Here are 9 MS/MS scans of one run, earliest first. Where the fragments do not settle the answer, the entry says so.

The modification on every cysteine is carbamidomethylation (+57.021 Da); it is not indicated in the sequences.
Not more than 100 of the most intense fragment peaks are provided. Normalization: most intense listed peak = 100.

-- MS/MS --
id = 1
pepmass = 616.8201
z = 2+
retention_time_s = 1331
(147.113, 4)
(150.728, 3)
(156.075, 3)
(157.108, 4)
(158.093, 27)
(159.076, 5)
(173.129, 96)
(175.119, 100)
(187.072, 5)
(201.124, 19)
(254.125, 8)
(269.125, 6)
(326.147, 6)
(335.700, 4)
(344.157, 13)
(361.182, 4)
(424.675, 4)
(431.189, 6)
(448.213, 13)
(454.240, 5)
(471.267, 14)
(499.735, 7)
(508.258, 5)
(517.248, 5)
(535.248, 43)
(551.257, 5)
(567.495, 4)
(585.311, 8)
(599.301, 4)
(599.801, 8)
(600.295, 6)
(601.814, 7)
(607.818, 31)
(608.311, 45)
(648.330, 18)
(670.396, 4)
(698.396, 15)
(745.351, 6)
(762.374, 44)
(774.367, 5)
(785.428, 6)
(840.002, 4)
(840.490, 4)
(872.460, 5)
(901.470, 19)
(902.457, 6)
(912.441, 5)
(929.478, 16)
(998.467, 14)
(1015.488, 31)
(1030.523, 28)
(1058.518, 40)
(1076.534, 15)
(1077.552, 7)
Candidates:
1. SLNRNLSSGER | near certain, 99%
Identified fragments: 157.108 [y1-H2O]; 158.093 [y1-NH3]; 159.076 [int(GE-CO)]; 173.129 [a2]; 175.119 [y1]; 187.072 [int(GE)]; 201.124 [b2]; 344.157 [y3-NH3]; 361.182 [y3]; 431.189 [y4-NH3]; 448.213 [y4]; 454.240 [b4-NH3]; 471.267 [b4]; 535.248 [y5]; 585.311 [b5]; 607.818 [precursor-H2O^2+]; 608.311 [precursor-NH3^2+]; 648.330 [y6]; 670.396 [a6]; 698.396 [b6]; 745.351 [y7-NH3]; 762.374 [y7]; 785.428 [b7]; 872.460 [b8]; 929.478 [b9]; 1015.488 [y9-NH3]; 1030.523 [a10]; 1058.518 [b10]

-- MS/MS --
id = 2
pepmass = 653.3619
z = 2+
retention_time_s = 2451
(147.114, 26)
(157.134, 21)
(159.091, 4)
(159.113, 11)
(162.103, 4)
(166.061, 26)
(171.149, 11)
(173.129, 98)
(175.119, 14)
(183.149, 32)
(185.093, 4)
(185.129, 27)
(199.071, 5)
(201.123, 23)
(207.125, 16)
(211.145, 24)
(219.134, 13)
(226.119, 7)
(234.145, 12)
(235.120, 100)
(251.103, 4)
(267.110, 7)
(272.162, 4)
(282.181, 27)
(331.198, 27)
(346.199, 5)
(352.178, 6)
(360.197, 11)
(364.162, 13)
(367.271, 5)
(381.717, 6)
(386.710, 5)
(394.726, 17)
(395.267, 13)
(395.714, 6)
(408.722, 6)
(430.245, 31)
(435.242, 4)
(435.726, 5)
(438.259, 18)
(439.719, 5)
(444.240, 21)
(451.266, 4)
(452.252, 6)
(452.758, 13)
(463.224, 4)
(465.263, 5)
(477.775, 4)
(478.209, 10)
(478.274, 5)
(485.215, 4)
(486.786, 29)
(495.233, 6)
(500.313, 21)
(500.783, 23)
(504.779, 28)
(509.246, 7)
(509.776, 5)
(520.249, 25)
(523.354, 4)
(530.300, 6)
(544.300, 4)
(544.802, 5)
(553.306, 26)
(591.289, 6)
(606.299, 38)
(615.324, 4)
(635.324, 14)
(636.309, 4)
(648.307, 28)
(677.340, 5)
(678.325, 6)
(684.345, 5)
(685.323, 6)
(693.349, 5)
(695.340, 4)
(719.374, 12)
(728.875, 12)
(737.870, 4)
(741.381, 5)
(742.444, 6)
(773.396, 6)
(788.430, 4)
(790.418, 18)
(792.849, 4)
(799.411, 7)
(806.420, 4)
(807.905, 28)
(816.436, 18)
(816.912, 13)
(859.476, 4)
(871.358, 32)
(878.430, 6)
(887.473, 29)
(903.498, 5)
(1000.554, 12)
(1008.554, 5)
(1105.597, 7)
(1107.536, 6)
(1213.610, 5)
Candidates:
1. SLPHENKPLALS | likely, 75%
Identified fragments: 173.129 [a2]; 201.123 [b2]; 219.134 [y2]; 272.162 [y3-H2O]; 435.242 [b4]; 500.313 [y5]; 504.779 [y9^2+]; 544.300 [b10^2+]; 544.802 [b10^2+ 13C]; 553.306 [y10^2+]; 678.325 [b6]; 742.444 [y7]; 806.420 [b7]; 1008.554 [y9]; 1105.597 [y10]

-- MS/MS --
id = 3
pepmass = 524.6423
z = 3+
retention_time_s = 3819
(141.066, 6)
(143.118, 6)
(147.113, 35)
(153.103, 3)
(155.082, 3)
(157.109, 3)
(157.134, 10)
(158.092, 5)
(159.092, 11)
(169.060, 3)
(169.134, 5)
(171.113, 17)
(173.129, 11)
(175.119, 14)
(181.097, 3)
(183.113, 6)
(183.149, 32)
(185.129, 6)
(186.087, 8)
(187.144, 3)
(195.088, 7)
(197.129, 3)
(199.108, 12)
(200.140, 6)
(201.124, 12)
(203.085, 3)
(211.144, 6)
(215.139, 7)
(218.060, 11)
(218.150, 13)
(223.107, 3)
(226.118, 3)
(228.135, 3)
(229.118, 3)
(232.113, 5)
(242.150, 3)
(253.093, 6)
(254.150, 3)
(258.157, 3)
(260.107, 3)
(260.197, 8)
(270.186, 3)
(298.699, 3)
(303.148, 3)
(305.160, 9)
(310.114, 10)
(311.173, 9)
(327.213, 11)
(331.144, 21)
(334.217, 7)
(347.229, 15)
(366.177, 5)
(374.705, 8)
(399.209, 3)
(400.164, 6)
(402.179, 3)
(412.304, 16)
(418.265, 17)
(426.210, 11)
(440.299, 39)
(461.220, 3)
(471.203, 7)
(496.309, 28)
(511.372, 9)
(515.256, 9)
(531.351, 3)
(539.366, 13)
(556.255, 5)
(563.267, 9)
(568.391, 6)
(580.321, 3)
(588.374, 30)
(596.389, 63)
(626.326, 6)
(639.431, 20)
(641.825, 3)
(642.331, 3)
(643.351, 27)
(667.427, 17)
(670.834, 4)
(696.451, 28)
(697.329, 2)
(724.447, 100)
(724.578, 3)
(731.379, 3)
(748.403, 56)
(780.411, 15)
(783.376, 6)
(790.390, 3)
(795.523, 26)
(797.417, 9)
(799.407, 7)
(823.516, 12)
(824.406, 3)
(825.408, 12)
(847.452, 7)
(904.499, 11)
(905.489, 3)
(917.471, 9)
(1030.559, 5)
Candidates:
1. RVAIVGAGVCGLASIK as its M+1 isotope | near certain, 99%
Identified fragments: 143.118 [int(VA-CO)]; 147.113 [y1]; 157.134 [int(AI-CO)]; 171.113 [int(VA)]; 185.129 [int(AI)]; 186.087 [int(GAG)]; 201.124 [y4-NH3^2+]; 218.060 [int(CG)]; 228.135 [int(VGA)]; 232.113 [int(VC-CO)]; 242.150 [int(GLA)]; 260.107 [int(VC)]; 260.197 [y2]; 270.186 [b5^2+]; 298.699 [b6^2+]; 327.213 [b3]; 331.144 [int(CGL)]; 334.217 [b7^2+]; 347.229 [y3]; 374.705 [y7^2+]; 402.179 [int(CGLA)]; 412.304 [a4]; 418.265 [y4]; 440.299 [b4]; 511.372 [a5]; 531.351 [y5]; 539.366 [b5]; 568.391 [a6]; 588.374 [y6]; 596.389 [b6]; 639.431 [a7]; 667.427 [b7]; 696.451 [a8]; 724.447 [b8]; 731.379 [y7-NH3]; 748.403 [y7]; 795.523 [a9]; 823.516 [b9]; 904.499 [y9]

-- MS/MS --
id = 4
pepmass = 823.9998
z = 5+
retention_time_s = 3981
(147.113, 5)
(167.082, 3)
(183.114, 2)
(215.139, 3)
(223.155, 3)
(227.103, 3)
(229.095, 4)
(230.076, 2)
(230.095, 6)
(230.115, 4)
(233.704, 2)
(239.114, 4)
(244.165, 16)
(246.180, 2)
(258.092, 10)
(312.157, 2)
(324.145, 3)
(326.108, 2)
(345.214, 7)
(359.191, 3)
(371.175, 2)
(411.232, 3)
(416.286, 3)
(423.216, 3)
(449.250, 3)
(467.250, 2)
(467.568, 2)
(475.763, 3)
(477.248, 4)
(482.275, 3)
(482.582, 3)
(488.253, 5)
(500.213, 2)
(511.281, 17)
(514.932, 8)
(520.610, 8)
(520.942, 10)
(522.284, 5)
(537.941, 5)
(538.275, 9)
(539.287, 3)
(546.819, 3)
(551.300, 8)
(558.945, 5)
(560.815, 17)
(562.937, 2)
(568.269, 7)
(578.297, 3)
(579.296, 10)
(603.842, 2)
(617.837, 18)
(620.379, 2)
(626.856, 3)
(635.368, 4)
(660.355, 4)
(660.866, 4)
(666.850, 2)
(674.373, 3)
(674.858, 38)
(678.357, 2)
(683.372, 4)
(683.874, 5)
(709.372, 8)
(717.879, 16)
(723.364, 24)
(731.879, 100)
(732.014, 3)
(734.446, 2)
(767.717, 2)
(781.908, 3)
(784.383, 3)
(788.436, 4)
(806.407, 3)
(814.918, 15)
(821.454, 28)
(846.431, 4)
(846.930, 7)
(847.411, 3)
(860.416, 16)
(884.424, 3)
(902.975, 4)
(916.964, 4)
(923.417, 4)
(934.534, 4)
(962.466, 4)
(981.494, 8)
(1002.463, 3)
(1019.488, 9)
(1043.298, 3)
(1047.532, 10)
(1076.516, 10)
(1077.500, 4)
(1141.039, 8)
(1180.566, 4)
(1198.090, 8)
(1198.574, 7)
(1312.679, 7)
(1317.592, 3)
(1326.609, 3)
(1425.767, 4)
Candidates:
1. RVQPRSPEAVNNNPCLENNGGCSHLCFALPELHTPK as its M+3 isotope | very likely, 95%
Identified fragments: 147.113 [y1]; 227.103 [int(PE)]; 229.095 [int(NN)]; 230.095 [int(PC-CO)]; 239.114 [int(HT)]; 244.165 [y2]; 258.092 [int(PC)]; 345.214 [y3]; 371.175 [int(PCL)]; 411.232 [b7^2+]; 449.250 [int(LHTP)]; 467.250 [b8-NH3^2+]; 475.763 [b8^2+]; 477.248 [int(PELH)]; 482.275 [y4]; 488.253 [b13^3+]; 511.281 [b9^2+]; 520.610 [b14^3+]; 520.942 [b14^3+ 13C]; 560.815 [b10^2+]; 578.297 [int(PELHT)]; 579.296 [int(PELHT) 13C]; 617.837 [b11^2+]; 674.858 [b12^2+]; 723.364 [b13-NH3^2+]; 731.879 [b13^2+]; 781.908 [y13^2+]; 821.454 [y7]; 860.416 [b15^2+]; 884.424 [y23^3+]; 916.964 [b16^2+]; 934.534 [y8]; 962.466 [y17^2+]; 981.494 [b17^2+]; 1019.488 [y18^2+]; 1076.516 [y19^2+]; 1141.039 [y20^2+]; 1312.679 [y11]; 1317.592 [y23-NH3^2+]; 1425.767 [y12]

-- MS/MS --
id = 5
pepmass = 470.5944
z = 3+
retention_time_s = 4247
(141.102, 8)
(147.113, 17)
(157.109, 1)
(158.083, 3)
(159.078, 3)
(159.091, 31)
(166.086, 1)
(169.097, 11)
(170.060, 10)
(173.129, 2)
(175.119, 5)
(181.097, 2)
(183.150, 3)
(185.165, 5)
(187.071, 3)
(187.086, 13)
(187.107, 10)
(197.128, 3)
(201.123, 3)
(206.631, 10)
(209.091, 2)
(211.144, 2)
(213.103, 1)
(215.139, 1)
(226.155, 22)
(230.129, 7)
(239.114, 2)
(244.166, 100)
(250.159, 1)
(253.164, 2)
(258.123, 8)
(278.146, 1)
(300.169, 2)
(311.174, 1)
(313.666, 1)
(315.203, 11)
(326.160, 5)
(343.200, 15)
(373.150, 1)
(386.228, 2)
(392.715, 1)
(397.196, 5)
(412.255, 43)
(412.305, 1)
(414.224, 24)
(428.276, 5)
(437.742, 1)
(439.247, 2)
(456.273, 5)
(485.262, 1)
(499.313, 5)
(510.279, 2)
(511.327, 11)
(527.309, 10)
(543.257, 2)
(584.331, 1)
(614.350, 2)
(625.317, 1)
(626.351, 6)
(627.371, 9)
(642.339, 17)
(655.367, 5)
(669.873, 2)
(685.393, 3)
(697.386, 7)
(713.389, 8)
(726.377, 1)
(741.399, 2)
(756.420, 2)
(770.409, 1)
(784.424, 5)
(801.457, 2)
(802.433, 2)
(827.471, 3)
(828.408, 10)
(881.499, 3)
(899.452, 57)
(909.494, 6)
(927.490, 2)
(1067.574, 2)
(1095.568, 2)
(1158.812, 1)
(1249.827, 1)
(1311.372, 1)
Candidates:
1. AWRIWADVPAPK | near certain, 99%
Identified fragments: 141.102 [int(PA-CO)]; 147.113 [y1]; 159.078 [int(AD-CO)]; 159.091 [imm. W]; 169.097 [int(PA)]; 187.071 [int(AD)]; 197.128 [int(VP)]; 206.631 [y4^2+]; 226.155 [y2-H2O]; 230.129 [a2]; 244.166 [y2]; 258.123 [b2]; 300.169 [int(IW)]; 315.203 [y3]; 373.150 [int(WAD)]; 386.228 [a3]; 392.715 [b6^2+]; 397.196 [b3-NH3]; 412.255 [y4]; 414.224 [b3]; 456.273 [int(WRI)]; 499.313 [a4]; 510.279 [b4-NH3]; 511.327 [y5]; 527.309 [b4]; 626.351 [y6]; 669.873 [y11^2+]; 685.393 [a5]; 697.386 [y7]; 713.389 [b5]; 784.424 [b6]; 899.452 [b7]; 1067.574 [a9]; 1095.568 [b9]

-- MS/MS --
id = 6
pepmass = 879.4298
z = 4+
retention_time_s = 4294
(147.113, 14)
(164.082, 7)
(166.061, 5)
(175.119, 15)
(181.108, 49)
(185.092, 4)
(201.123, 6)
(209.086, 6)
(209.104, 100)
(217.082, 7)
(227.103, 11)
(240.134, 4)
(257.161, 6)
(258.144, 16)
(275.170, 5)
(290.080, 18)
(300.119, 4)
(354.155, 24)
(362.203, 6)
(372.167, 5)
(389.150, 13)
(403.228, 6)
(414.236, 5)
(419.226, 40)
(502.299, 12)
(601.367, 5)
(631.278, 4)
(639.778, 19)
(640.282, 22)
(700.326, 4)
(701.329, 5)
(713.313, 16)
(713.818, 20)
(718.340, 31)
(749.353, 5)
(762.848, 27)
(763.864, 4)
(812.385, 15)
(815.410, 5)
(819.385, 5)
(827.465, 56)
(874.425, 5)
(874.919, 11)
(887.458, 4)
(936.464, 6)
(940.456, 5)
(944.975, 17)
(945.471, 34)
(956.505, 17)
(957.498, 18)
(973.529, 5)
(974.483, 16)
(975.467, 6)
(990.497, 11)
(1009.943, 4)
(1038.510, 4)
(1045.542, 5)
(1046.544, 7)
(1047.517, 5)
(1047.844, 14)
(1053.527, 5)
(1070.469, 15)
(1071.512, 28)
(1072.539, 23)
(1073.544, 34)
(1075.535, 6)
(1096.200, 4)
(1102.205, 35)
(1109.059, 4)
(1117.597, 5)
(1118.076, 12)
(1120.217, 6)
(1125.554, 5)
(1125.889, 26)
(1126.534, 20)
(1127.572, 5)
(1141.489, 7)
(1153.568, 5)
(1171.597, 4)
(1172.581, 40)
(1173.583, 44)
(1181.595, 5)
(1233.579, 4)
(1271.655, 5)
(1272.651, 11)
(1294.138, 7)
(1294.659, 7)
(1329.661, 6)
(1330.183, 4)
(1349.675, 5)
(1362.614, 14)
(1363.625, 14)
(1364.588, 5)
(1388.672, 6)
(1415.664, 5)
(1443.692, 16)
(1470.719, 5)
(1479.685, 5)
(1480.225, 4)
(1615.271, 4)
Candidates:
1. HAYGDQYRATDFVVPGPGRVEITYTPSDGSQK as its M+3 isotope | very likely, 90%
Identified fragments: 147.113 [y1]; 181.108 [a2]; 209.104 [b2]; 257.161 [y2-H2O]; 258.144 [y2-NH3]; 275.170 [y2]; 300.119 [int(PSD)]; 354.155 [b3-H2O]; 362.203 [y3]; 372.167 [b3]; 419.226 [y4]; 639.778 [b11^2+]; 640.282 [b11^2+ 13C]; 700.326 [y7-H2O]; 701.329 [y7-H2O 13C]; 713.313 [b12^2+]; 713.818 [b12^2+ 13C]; 718.340 [y7]; 762.848 [b13^2+]; 812.385 [b14^2+]; 819.385 [y8]; 874.425 [precursor-NH3^4+]; 936.464 [y18-NH3^2+]; 944.975 [y18^2+]; 945.471 [y18^2+ 13C]; 1047.517 [y29^3+]; 1047.844 [y29^3+ 13C]; 1109.059 [y21-NH3^2+]; 1125.554 [y31^3+]; 1125.889 [y31^3+ 13C]; 1330.183 [y25-H2O^2+]; 1388.672 [b25-H2O^2+]

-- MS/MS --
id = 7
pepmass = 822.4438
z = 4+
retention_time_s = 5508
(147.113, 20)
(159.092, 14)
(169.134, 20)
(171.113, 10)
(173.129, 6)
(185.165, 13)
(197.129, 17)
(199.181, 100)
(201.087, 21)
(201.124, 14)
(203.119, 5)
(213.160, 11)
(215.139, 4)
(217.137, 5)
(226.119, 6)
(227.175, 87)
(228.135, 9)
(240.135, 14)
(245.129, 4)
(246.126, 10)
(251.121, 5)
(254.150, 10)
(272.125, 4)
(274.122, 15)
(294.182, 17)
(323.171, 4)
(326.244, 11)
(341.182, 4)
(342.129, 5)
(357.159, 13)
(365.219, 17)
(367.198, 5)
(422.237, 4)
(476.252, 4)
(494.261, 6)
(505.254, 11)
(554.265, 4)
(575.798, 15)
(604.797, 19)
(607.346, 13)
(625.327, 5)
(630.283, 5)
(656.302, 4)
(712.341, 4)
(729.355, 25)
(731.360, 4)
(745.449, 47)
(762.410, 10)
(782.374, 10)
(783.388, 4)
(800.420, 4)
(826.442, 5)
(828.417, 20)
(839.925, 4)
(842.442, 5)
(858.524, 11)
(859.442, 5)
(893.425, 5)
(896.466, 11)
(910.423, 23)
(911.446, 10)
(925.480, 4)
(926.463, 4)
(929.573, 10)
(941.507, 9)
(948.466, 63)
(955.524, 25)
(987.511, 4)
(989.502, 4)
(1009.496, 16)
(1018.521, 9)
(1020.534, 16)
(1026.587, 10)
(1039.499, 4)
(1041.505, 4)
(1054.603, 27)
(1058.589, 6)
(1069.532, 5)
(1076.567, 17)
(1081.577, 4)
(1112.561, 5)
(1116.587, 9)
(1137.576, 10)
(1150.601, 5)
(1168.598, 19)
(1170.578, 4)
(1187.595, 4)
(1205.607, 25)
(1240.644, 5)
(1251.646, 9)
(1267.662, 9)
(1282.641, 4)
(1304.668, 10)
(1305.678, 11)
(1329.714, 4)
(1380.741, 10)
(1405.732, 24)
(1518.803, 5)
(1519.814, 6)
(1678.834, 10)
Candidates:
1. ILVAEGTRDVPVGSVICITVEKPEDIEAFK as its M+2 isotope | near certain, 99%
Identified fragments: 147.113 [y1]; 169.134 [int(VP-CO)]; 171.113 [int(VA)]; 173.129 [int(TV-CO)]; 185.165 [int(LV-CO)]; 197.129 [int(VP)]; 199.181 [a2]; 201.087 [int(AE)]; 201.124 [int(TV)]; 213.160 [int(LV)]; 215.139 [int(IT)]; 227.175 [b2]; 246.126 [int(IC-CO)]; 254.150 [int(PVG)]; 274.122 [int(IC)]; 294.182 [y2]; 326.244 [b3]; 341.182 [int(PVGS)]; 342.129 [int(PED)]; 365.219 [y3]; 476.252 [y4-H2O]; 494.261 [y4]; 607.346 [y5]; 839.925 [y14^2+]; 896.466 [y15^2+]; 948.466 [y8]; 955.524 [b9]; 989.502 [y17^2+]; 1054.603 [b10]; 1076.567 [y9]; 1187.595 [y10-H2O]; 1205.607 [y10]; 1304.668 [y11]; 1305.678 [y11 13C]; 1405.732 [y12]; 1518.803 [y13]; 1519.814 [y13 13C]; 1678.834 [y14]

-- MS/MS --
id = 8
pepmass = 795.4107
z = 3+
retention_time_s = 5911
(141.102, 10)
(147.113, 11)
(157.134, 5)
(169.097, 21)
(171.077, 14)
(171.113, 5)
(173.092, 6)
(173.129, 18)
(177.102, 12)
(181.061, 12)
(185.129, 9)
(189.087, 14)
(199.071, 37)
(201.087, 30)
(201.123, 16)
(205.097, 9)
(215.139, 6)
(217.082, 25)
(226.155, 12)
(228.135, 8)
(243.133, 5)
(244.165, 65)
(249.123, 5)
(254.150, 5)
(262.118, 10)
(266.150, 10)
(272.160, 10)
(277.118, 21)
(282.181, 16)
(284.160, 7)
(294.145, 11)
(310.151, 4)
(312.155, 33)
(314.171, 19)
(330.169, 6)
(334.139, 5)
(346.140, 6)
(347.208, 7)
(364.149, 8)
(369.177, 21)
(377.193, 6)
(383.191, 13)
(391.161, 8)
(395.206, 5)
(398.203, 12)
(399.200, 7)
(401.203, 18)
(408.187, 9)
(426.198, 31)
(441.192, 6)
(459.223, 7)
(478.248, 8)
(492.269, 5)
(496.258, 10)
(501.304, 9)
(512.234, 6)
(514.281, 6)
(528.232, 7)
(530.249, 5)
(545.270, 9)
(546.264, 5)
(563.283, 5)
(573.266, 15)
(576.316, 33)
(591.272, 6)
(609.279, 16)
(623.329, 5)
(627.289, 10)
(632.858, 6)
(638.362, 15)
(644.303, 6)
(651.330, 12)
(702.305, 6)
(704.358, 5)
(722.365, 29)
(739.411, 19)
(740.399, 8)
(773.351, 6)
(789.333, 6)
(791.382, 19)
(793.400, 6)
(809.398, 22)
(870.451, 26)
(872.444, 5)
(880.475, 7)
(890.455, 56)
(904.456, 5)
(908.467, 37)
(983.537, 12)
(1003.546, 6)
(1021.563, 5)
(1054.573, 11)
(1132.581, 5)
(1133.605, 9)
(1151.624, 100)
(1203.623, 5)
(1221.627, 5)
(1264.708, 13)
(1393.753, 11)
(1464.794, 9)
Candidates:
1. ESLGGFESLAELPAIMTHASVPK | near certain, 99%
Identified fragments: 141.102 [int(PA-CO)]; 147.113 [y1]; 157.134 [int(LA-CO)]; 169.097 [int(PA)]; 171.113 [int(LG)]; 173.092 [int(AE-CO)]; 173.129 [int(SL-CO)]; 177.102 [int(GF-CO)]; 185.129 [int(LA)]; 189.087 [a2]; 199.071 [b2-H2O]; 201.087 [int(AE)]; 201.123 [int(SL)]; 205.097 [int(GF)]; 215.139 [int(EL-CO)]; 217.082 [b2]; 226.155 [y2-H2O]; 228.135 [int(LGG)]; 243.133 [int(EL)]; 244.165 [y2]; 249.123 [int(FE-CO)]; 254.150 [int(SLA-H2O)]; 262.118 [int(GGF)]; 266.150 [int(SVP-H2O)]; 272.160 [int(SLA)]; 277.118 [int(FE)]; 282.181 [int(LPA)]; 284.160 [int(SVP)]; 310.151 [int(THA)]; 312.155 [b3-H2O]; 314.171 [int(LAE)]; 330.169 [b3]; 334.139 [int(GFE)]; 346.140 [int(FES-H2O)]; 364.149 [int(FES)]; 369.177 [b4-H2O]; 391.161 [int(GGFE)]; 395.206 [int(HASV)]; 401.203 [int(ESLA)]; 426.198 [b5-H2O]; 441.192 [int(MTHA)]; 492.269 [y9^2+]; 501.304 [y5]; 563.283 [a6]; 573.266 [b6-H2O]; 576.316 [y11^2+]; 591.272 [b6]; 632.858 [y12^2+]; 638.362 [y6]; 651.330 [int(PAIMTH)]; 702.305 [b7-H2O]; 739.411 [y7]; 870.451 [y8]; 983.537 [y9]; 1054.573 [y10]; 1133.605 [y11-H2O]; 1151.624 [y11]; 1264.708 [y12]; 1393.753 [y13]; 1464.794 [y14]

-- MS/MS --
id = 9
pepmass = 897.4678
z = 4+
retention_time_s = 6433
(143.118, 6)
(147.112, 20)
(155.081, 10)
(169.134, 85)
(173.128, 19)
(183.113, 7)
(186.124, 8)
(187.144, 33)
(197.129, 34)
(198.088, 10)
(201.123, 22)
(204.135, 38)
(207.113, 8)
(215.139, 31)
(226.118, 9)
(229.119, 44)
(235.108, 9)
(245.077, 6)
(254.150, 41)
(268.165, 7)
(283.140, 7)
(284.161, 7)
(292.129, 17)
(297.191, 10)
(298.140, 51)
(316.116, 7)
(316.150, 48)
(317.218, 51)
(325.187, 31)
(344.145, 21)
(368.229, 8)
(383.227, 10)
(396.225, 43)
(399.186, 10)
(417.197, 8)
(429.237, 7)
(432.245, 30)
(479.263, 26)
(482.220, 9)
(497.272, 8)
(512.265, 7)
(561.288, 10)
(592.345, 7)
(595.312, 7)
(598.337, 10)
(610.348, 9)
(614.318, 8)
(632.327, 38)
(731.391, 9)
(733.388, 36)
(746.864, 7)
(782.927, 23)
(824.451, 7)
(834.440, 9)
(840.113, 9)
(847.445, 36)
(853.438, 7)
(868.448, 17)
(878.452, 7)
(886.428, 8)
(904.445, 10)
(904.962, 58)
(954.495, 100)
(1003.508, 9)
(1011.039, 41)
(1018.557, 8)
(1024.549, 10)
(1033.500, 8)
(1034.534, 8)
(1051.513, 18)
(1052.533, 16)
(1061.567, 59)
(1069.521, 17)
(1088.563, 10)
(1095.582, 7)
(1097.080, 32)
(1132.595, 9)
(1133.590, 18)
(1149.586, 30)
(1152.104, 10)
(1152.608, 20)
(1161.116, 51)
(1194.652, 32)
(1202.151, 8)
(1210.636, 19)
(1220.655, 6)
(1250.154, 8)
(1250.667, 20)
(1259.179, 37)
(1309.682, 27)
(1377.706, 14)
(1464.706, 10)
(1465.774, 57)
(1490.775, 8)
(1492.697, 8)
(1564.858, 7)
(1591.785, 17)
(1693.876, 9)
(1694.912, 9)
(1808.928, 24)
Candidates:
1. LDSLTTSFGFPVGAATLVDEVGVDVARHVAEDLGK as its M+1 isotope | near certain, 99%
Identified fragments: 147.112 [y1]; 169.134 [int(PV-CO)]; 186.124 [y2-H2O]; 187.144 [int(LT-CO)]; 197.129 [int(PV)]; 201.123 [a2]; 204.135 [y2]; 207.113 [int(SF-CO)]; 215.139 [int(LT)]; 229.119 [b2]; 235.108 [int(SF)]; 245.077 [int(DE)]; 254.150 [int(PVG)]; 292.129 [int(SFG)]; 298.140 [b3-H2O]; 316.116 [int(AED)]; 316.150 [b3]; 317.218 [y3]; 325.187 [int(PVGA)]; 344.145 [int(VDE)]; 396.225 [int(PVGAA)]; 417.197 [int(DSLT)]; 429.237 [b4]; 432.245 [y4]; 497.272 [int(PVGAAT)]; 512.265 [b5-H2O]; 561.288 [y5]; 614.318 [y6-H2O]; 632.327 [y6]; 731.391 [y7]; 733.388 [y14^2+]; 782.927 [y15^2+]; 847.445 [y16^2+]; 868.448 [y8]; 904.445 [b9-H2O]; 904.962 [y17^2+]; 954.495 [y18^2+]; 1011.039 [y19^2+]; 1024.549 [y9]; 1051.513 [b10-H2O]; 1061.567 [y20^2+]; 1069.521 [b10]; 1088.563 [y21-NH3^2+]; 1095.582 [y10]; 1097.080 [y21^2+]; 1132.595 [y22^2+]; 1152.104 [y23-H2O^2+]; 1152.608 [y23-NH3^2+]; 1161.116 [y23^2+]; 1194.652 [y11]; 1210.636 [y24^2+]; 1250.154 [y25-H2O^2+]; 1250.667 [y25-NH3^2+]; 1259.179 [y25^2+]; 1309.682 [y12]; 1465.774 [y14]; 1564.858 [y15]; 1693.876 [y16]; 1808.928 [y17]

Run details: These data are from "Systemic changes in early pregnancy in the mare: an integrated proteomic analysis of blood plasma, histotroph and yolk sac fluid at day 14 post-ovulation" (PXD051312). Sample species: Equus caballus. Digestion: trypsin. Fragmentation was carried out by HCD.